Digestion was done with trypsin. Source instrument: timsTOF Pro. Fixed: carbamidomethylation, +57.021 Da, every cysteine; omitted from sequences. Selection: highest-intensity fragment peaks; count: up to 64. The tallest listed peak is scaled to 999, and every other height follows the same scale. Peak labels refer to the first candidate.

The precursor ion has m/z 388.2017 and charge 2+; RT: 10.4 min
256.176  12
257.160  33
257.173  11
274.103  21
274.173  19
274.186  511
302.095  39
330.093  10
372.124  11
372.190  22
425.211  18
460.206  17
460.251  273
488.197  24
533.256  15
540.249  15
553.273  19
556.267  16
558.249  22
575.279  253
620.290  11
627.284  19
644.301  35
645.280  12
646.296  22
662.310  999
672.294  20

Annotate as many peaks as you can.
274.186 → y2
460.251 → y4
575.279 → y5
662.310 → y6
256.176 → y2-H2O
257.160 → y2-NH3
372.190 → y3-NH3
558.249 → y5-NH3
644.301 → y6-H2O
645.280 → y6-NH3
274.103 → int SDA

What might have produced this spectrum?
* ISDADVR (near certain, 99%)